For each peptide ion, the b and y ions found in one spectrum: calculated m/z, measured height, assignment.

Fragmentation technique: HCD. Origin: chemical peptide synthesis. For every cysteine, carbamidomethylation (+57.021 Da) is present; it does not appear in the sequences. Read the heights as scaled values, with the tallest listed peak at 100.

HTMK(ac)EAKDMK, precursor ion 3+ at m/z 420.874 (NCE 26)
147.113	19	y1+
239.114	10	b2+
270.634	2	b4++
278.153	69	y2+
296.660	8	y5++
335.155	2	b5++
370.154	1	b3+
393.180	5	y3+
434.721	2	b7++
446.234	3	y7++
492.234	100	b8++
511.754	6	y8++
521.275	5	y4+
540.260	8	b4+
557.755	8	b9++
562.278	13	y9++
592.312	7	y5+
669.302	10	b5+
721.355	5	y6+
740.340	9	b6+
891.460	3	y7+

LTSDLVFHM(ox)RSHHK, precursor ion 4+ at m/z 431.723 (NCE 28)
147.113	48	y1+
215.139	29	b2+
284.172	14	y2+
365.847	5	y8+++
406.203	5	y6++
417.198	14	b4+
436.565	19	y10+++
474.733	29	y7++
474.907	10	y11+++
503.918	43	y12+++
508.263	5	y4+
537.600	33	y13+++
548.267	86	y8++
597.801	100	y9++
654.343	62	y10++
711.857	86	y11++
755.373	38	y12++

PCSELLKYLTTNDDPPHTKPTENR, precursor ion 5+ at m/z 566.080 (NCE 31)
175.119	6	y1+
258.091	12	b2+
289.162	8	y2+
308.656	8	y5++
328.174	4	y8+++
345.123	2	b3+
360.525	8	y9+++
392.876	48	y10+++
418.204	2	y3+
431.218	4	y11+++
474.165	10	b4+
491.757	18	y8++
496.250	7	b8++
507.574	1	y13+++
519.252	5	y4+
540.283	34	y9++
552.792	5	b9++
574.940	2	y15+++
587.249	13	b5+
588.810	100	y10++
603.315	2	b10++
616.305	22	y5+
646.323	6	y11++
653.839	2	b11++
700.333	18	b6+
703.837	6	y12++
710.861	2	b12++
744.400	7	y6+
747.382	2	y19+++
760.858	7	y13++
768.374	3	b13++
811.382	6	y14++
825.888	6	b14++
828.428	5	b7+
845.448	10	y7+
861.906	3	y15++
982.506	3	y8+
991.492	3	b8+
1079.559	2	y9+
1104.576	3	b9+

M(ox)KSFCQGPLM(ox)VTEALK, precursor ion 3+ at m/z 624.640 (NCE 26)
147.113	21	y1+
260.197	11	y2+
276.138	14	b2+
331.234	10	y3+
335.638	9	b5++
363.170	3	b3+
399.667	9	b6++
404.218	4	y7++
428.178	18	b7++
460.277	12	y4+
476.704	10	b8++
509.286	100	y9++
533.246	11	b9++
537.797	56	y10++
561.324	39	y5+
601.826	10	y11++
606.764	13	b10++
656.298	3	b11++
660.393	58	y6+
670.269	15	b5+
681.841	7	y12++
798.327	23	b6+
807.428	76	y7+
855.349	44	b7+
920.512	24	y8+
1017.565	49	y9+
1065.486	4	b9+
1074.586	33	y10+

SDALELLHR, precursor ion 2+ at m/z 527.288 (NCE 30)
175.119	43	y1+
203.066	37	b2+
274.103	70	b3+
312.178	26	y2+
334.198	5	y5++
387.187	10	b4+
390.740	15	y6++
425.262	35	y3+
426.259	37	y7++
483.772	10	y8++
516.230	12	b5+
538.346	51	y4+
629.314	6	b6+
667.389	100	y5+
742.398	2	b7+
780.473	33	y6+
851.510	23	y7+
879.457	3	b8+
966.537	3	y8+

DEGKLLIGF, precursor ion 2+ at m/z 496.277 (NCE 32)
166.086	100	y1+
223.108	64	y2+
245.077	15	b2+
302.098	1	b3+
336.192	5	y3+
430.193	9	b4+
543.277	19	b5+
656.361	41	b6+
690.455	3	y6+
747.476	26	y7+
769.445	20	b7+
826.467	10	b8+
876.519	2	y8+

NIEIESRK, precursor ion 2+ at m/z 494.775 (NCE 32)
147.113	7	y1+
228.134	30	b2+
316.690	2	y5++
357.177	12	b3+
381.211	7	y6++
390.246	14	y3+
437.753	8	y7++
519.289	21	y4+
632.373	33	y5+
761.415	100	y6+

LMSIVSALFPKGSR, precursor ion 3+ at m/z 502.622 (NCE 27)
245.132	15	b2+
319.172	1	y3+
332.164	6	b3+
346.198	2	y6++
402.740	2	y7++
438.259	4	y8++
447.267	1	y4+
531.309	39	y10++
544.320	19	y5+
587.851	11	y11++
622.857	2	b12++
631.367	100	y12++
691.389	16	y6+
696.887	18	y13++
804.473	10	y7+
875.510	5	y8+
962.538	14	b9+
1061.610	6	y10+